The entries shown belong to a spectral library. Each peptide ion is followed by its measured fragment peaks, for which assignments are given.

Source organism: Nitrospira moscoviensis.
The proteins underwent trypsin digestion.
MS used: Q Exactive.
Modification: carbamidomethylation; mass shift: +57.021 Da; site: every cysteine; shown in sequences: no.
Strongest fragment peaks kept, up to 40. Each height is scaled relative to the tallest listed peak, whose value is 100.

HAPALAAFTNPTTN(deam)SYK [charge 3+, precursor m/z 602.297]
129.10;64 "y1-H2O"
130.09;33 "y1-NH3"
136.07;20 "immonium Y"
147.11;56 "y1"
169.10;18 "internal AP"
181.11;30 "a2"
199.11;12 "y3++"
203.12;13
209.10;80 "b2"
231.11;24
233.16;15
246.18;31
261.16;19
281.16;17 "b6++"
282.18;19 "internal PAL"
353.22;23 "internal APAL"
377.19;15 "b4"
397.21;26 "y3"
406.19;20 "y7++"
415.18;13 "internal PTTN(deam)"
424.25;22 "internal PALAA"
490.27;43 "b5"
512.23;13 "y4"
561.31;79 "b6"
604.36;12
613.28;26 "y5"
632.35;100 "b7"
660.34;14
714.33;23 "y6"
731.38;41
732.37;28
779.42;14 "b8"
793.36;18 "y7-H2O"
811.38;79 "y7"
816.47;16
844.46;48
856.52;28
925.42;17 "y8"
929.55;22
957.54;38
ID confidence: 98%

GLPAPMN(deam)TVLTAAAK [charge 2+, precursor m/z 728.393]
110.07;100
120.08;54
129.10;65 "y1-H2O"
130.09;43 "y1-NH3"
136.08;19
141.10;39
143.12;22 "a2"
144.06;16
147.11;51 "y1"
153.10;21 "b2-H2O"
167.09;24
169.10;61
175.12;15
189.09;15
201.09;12
201.11;37
229.10;14
260.20;29
268.16;34 "b3"
349.15;13
379.17;58
396.18;14
407.16;54
407.26;19
410.18;22
450.21;17
478.21;40
524.23;76
559.30;39 "y11++"
565.80;22
574.35;13 "y6"
625.26;15
658.83;13
774.47;17 "y8"
819.33;13
845.88;13
889.49;59 "y9"
1020.52;28 "y10"
1117.59;42 "y11"
1118.58;19
ID confidence: 99%